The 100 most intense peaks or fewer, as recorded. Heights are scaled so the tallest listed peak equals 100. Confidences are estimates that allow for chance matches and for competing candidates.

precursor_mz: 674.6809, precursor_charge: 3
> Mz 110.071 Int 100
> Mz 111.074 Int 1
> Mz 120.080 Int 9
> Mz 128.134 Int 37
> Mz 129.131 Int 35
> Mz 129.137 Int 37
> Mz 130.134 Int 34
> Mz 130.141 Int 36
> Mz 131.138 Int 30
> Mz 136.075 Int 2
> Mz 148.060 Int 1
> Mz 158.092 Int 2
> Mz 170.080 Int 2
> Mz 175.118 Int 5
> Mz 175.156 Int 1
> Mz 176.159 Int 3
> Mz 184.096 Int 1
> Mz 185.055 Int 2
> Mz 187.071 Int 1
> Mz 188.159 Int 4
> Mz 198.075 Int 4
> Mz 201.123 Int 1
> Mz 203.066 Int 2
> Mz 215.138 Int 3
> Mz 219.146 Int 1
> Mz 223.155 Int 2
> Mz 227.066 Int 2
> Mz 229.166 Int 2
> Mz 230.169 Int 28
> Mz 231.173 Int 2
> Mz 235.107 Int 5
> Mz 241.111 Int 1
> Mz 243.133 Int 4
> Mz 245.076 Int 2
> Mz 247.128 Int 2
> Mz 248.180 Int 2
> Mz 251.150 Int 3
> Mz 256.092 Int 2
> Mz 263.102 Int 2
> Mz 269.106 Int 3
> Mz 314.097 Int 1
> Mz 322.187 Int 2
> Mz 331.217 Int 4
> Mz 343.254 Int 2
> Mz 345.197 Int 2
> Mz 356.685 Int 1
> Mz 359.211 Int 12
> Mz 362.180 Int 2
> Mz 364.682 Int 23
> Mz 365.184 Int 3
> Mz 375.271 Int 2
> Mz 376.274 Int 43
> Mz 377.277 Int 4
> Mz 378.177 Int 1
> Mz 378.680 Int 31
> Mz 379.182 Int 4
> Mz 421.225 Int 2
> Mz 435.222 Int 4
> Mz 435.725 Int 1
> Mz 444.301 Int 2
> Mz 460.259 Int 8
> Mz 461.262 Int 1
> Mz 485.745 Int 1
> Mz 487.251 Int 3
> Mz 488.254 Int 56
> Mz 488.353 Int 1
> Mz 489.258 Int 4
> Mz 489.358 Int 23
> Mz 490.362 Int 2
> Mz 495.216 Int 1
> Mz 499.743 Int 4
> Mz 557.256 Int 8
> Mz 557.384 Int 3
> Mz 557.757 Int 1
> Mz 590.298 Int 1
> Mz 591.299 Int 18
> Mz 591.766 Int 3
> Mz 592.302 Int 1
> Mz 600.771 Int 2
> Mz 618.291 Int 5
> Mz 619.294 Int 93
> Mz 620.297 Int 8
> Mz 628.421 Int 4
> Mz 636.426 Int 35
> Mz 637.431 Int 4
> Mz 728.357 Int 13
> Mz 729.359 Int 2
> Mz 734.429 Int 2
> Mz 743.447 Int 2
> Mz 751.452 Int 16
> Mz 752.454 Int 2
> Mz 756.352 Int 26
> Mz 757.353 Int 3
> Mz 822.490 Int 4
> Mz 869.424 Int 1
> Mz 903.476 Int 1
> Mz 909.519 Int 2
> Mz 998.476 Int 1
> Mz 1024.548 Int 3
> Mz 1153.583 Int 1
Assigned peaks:
imm. H 110.071
b3 619.294
b2 488.254
y1 376.274
tag reporter 129.137
tag reporter 128.134
tag reporter 130.141
tag reporter 129.131
y3 636.426
tag reporter 130.134
b4++ 378.680
tag reporter 131.138
intact tag 230.169
b4 756.352
y2 489.358
a3 591.299
y4 751.452
a4 728.357
b1 359.211
imm. F 120.080
b3 isotope 620.297
b7++ 557.256
a2 460.259
int(N[+0.9840]F-CO) 235.107
b6++ 499.743
int(LE) 243.133
b4++ isotope 379.182
y5 822.490
b5++ 435.222
y1 isotope 377.277
b2 isotope 489.258
y3 isotope 637.431
a1 331.217
b4 isotope 757.353
int(LE-CO) 215.138
y7 1024.548
int(HL) 251.150
int(MH) 269.106
b8-H2O++ 591.766
y6 909.519
y4-NH3 734.429
int(DS) 203.066
int(HL-CO) 223.155
a4 isotope 729.359
y4 isotope 752.454
int(ED-H2O) 227.066
y2 isotope 490.362
int(DS-H2O) 185.055
b8++ 600.771
int(ED) 245.076
intact tag isotope 231.173
int(N[+0.9840]F) 263.102
int(AN[+0.9840]) 187.071
imm. H isotope 111.074
int(MH-CO) 241.111
b7++ isotope 557.757
a3 isotope 592.302
int(HLED) 495.216
b5++ isotope 435.725
y8 1153.583
a2 isotope 461.262
b6 998.476
Peptide call: [+229.1629]-EEMHLEDSAN[+0.9840]FIK[+229.1629] (0.99)
Modified residues: a TMT 6/10/11-plex tag on the N-terminus, deamidation on N10 and a TMT 6/10/11-plex tag on K13
Elemental formula: C83[13C]8H142N18[15N]2O29S
Precursor error: +1.3 ppm
Intensity explained: 89%
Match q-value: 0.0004
Source protein: Sarcoplasmic/endoplasmic reticulum calcium ATPase 2 (ATP2A2, P16615)
Measured neutral mass: 2021.021 Da
Stretches of unproven order: none

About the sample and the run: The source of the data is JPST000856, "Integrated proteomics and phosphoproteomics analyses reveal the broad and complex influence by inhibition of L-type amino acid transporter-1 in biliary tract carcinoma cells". Sample source (organism): Homo sapiens. Sample conditions: strain: KKU-213; material: biliary tract cancer cells; extract: whole proteome. Protease for the digest: trypsin. MS/MS acquired on Q Exactive.